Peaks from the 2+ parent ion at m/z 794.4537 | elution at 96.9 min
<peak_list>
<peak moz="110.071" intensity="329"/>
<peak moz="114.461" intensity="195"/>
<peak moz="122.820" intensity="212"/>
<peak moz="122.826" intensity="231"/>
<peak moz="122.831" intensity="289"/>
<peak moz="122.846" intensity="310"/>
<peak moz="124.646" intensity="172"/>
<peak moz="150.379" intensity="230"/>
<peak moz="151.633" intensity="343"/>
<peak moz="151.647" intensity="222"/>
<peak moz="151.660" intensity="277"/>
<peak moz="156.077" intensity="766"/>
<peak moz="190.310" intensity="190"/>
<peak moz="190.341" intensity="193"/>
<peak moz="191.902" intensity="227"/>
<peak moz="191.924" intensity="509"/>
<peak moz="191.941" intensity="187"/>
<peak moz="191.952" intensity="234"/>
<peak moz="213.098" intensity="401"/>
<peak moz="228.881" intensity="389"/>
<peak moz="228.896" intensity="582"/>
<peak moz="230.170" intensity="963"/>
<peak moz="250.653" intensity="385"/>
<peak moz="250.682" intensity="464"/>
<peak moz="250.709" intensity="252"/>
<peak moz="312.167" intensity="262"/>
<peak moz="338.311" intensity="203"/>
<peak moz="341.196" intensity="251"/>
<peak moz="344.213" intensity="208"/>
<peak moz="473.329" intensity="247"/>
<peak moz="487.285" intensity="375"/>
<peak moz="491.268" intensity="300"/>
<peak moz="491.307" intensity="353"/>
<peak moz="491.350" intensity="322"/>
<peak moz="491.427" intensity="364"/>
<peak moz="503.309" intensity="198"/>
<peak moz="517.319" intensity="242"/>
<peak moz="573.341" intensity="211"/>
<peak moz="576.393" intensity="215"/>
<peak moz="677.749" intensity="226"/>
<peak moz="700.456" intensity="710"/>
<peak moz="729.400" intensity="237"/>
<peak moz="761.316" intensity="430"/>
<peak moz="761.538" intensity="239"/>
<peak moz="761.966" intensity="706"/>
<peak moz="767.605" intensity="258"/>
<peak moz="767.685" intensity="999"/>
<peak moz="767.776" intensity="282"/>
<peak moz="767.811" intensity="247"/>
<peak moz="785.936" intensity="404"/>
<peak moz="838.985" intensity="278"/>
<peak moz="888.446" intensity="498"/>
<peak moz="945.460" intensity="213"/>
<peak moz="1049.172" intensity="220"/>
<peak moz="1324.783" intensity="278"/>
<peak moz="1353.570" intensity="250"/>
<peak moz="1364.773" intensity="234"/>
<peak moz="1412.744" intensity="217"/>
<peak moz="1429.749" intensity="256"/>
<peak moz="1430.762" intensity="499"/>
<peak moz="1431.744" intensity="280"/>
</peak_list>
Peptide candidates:
  [TMT6plex]-NAMNIDGLGPK[TMT6plex], probability 90%
Modifications: a TMT 6/10/11-plex tag on the N-terminus and a TMT 6/10/11-plex tag on K11 | Chemical formula: C63[13C]8H120N16[15N]2O20S | Calculated mass: 1586.8856 Da | Error: +4.6 ppm | Explained intensity: 16% | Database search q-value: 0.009 | Neutral mass: 1586.893 Da | Residues whose order the peaks leave open: A2-D6, L8-G9, P10-K11
Annotation:
473.33,y2
700.46,y5
344.21,b1
888.45,b6
945.46,b7
785.94,parent-17^2+
230.17,intact tag

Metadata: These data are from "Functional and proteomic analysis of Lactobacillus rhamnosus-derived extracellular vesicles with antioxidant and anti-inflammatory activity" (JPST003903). Sampled organism(s): Lacticaseibacillus rhamnosus. Sample conditions: strain: BS-Pro-8 (KCTC 15876BP); material: bacterial vesicles (extracellular vesicles and cell-derived vesicles, pooled); method: TMT 6-plex, nano-LC C18, Orbitrap Exploris 480; tmt channels: extracellular vesicles and cell-derived vesicles. The peptides come from proteins digested with trypsin. Fragmentation technique: HCD.